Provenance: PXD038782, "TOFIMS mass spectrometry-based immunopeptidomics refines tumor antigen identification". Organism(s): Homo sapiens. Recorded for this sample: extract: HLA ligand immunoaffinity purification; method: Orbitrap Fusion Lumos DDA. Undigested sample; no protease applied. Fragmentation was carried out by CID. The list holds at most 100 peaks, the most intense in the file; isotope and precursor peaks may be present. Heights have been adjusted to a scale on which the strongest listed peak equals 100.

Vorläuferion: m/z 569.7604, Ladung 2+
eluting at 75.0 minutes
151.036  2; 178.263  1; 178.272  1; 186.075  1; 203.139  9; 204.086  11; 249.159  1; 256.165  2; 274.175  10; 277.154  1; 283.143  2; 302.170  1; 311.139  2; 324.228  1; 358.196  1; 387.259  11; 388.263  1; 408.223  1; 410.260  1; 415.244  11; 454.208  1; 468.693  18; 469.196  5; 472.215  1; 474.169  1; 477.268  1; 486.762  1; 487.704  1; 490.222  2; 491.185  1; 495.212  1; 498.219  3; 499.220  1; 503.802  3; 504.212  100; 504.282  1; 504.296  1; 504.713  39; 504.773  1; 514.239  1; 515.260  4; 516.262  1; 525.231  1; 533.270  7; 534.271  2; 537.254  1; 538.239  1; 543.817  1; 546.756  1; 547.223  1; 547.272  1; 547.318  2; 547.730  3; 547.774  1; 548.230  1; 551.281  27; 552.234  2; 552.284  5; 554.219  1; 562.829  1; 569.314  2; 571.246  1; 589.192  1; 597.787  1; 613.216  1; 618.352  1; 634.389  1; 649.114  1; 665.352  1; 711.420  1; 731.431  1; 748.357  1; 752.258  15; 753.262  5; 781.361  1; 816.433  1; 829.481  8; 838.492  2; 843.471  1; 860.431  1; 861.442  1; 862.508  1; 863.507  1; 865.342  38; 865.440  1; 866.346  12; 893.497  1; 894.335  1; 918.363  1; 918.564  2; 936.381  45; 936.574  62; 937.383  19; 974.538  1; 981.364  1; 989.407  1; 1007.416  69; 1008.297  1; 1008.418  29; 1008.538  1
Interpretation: YYM(ox)DYLAAL (confidence 99%)
Mass error: +0.9 ppm; Intensity explained: 43%; Bond coverage: 6 of 8; Organism: Homo sapiens; Observed mass: 1137.506 Da; Residues whose order the peaks leave open: Y1-M3
Ion assignments:
y2	203.139
int(YL-CO)	249.159
y3-H2O	256.165
y3	274.175
int(YL)	277.154
y4	387.259
y4+i	388.263
b3	474.169
b4	589.192
y6	665.352
b5	752.258
b5+i	753.262
b6	865.342
b6+i	866.346
b7-H2O	918.363
b7	936.381
b7+i	937.383
b8-H2O	989.407
b8	1007.416
b8+i	1008.418